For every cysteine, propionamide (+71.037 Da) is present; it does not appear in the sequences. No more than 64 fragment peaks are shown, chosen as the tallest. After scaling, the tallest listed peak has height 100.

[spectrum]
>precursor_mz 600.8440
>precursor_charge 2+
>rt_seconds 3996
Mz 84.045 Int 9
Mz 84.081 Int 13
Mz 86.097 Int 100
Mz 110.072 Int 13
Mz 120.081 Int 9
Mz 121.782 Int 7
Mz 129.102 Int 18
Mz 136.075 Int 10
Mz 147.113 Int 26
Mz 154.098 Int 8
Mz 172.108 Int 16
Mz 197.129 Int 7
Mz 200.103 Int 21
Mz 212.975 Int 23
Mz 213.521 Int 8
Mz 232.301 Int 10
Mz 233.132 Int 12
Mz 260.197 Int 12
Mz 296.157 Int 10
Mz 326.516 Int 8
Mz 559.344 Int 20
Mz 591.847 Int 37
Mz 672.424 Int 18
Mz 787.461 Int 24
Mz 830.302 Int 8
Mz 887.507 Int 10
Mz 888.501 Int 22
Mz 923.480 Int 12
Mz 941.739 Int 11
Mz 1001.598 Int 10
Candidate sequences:
1. QALTN(+0.98)IGEILK, probability 99%
Modified residues: deamidation on N5
Molecular formula: C53H93N13O18
Calculated monoisotopic mass: 1199.6762 Da
Precursor mass error: -2.3 ppm
Share of listed intensity explained: 63%
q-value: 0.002
From protein: 2-iminobutanoate/2-iminopropanoate deaminase (RIDA, Q3T114)
Protein positions: 57-67
Taxon: Bos taurus
Measured neutral mass: 1199.673 Da
Matched peaks:
mz,ion
84.05,imm E-H2O
84.08,imm K-NH3
86.10,imm L/I
129.10,y1-H2O
147.11,y1
172.11,a2
200.10,b2
260.20,y2
296.16,b3-NH3
559.34,y5
672.42,y6
787.46,y7
888.50,y8
923.48,b9-H2O

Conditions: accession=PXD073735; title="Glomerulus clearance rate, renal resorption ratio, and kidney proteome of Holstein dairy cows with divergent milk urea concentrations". Sample species: Bos taurus. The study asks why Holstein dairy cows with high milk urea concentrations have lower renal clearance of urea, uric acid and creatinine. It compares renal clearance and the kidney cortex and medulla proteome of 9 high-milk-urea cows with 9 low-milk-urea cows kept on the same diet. The sample: strain: German Holstein; material: kidney cortex and medulla; medium: total mixed ration, 15% crude protein. Proteins were digested with trypsin. Spectra were acquired on Q Exactive HF.